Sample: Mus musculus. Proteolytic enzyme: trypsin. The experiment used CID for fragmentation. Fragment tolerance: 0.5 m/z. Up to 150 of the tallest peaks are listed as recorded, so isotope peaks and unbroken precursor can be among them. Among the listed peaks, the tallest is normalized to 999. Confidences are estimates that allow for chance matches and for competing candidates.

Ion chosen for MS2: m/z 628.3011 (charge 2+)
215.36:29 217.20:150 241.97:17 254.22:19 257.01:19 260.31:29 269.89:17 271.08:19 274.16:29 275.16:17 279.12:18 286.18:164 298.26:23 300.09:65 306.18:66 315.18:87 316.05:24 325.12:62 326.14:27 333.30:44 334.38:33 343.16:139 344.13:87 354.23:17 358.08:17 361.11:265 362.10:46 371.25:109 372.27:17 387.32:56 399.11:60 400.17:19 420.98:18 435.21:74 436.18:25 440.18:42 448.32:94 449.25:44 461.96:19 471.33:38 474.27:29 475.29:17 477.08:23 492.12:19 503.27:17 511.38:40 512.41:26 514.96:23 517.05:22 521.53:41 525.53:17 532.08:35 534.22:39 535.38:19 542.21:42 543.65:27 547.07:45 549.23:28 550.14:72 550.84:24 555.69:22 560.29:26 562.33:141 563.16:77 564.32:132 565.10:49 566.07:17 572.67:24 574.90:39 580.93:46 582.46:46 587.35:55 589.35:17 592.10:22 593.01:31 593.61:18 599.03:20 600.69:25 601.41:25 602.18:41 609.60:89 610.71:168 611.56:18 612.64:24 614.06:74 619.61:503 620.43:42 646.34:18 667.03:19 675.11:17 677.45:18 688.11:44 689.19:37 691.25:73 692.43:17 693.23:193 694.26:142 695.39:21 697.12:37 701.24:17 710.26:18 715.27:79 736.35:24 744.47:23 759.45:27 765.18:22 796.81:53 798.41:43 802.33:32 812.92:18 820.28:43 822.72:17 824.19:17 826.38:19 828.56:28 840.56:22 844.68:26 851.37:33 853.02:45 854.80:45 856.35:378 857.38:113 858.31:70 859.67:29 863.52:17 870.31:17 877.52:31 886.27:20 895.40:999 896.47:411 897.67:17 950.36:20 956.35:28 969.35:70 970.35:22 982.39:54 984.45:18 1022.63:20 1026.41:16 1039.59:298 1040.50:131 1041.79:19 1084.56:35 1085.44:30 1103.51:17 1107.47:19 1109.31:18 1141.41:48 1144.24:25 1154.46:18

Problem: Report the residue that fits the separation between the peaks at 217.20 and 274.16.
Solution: That is a gap of 56.96, so it matches glycine (G) (residue mass 57.02).

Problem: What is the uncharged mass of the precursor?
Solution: Evaluating 2 × (m/z − 1.00728) gives 1254.588 Da.

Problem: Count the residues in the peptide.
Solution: 11 residues in total.

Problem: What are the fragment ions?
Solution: 217.20: b2, 274.16: b3, 300.09: y2, 343.16: b4-H2O, 361.11: b4, 362.10: b4 13C, 387.32: y3, 440.18: b5-H2O, 448.32: y7++, 619.61: prec-H2O++, 798.41: y6, 851.37: b8-H2O, 877.52: y7-H2O, 895.40: y7, 896.47: y7 13C, 956.35: b9, 1039.59: y9, 1040.50: y9 13C

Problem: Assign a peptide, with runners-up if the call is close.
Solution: TDGSPTFYSFK[Label:13C(6)] (confident)

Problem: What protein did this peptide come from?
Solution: Kininogen-1 (Kng1, O08677), residues 65 to 75.